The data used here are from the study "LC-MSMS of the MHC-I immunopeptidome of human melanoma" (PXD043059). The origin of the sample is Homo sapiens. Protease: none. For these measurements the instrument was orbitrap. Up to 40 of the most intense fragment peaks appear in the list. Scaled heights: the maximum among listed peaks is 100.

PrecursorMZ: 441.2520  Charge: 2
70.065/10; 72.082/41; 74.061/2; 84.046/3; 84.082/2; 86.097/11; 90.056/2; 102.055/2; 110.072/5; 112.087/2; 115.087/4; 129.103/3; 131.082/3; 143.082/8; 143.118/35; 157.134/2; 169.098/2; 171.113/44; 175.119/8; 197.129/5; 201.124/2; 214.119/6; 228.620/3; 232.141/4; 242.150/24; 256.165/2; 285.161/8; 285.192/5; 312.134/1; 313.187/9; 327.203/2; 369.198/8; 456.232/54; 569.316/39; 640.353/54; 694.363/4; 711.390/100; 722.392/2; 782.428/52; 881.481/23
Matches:
1. VAAAISHGR (99%)
Modifications: none; Chemical formula: C37H64N14O11; Calculated mass: 880.4879 Da; Mass error: +1.8 ppm; Explained intensity: 90%; Bond coverage: 8 of 8; Protein match: Large ribosomal subunit protein bL17m (MRPL17, Q9NRX2); Location: 5-13; Neutral mass: 880.489 Da; Residues whose order the peaks leave open: none
Peaks accounted for:
72.082: Imm-V
86.097: Imm-L/I
110.072: Imm-H
112.087: Imm-R-NH3
115.087: AA-CO internal
143.082: AA internal
143.118: a2
171.113: b2
175.119: y1
201.124: IS internal
214.119: AAA internal
228.620: y4++
232.141: y2
242.150: b3
256.165: AAI internal
285.161: y5++
285.192: a4
313.187: b4
327.203: AAAI internal
369.198: y3
456.232: y4
569.316: y5
640.353: y6
694.363: y7-NH3
711.390: y7
782.428: y8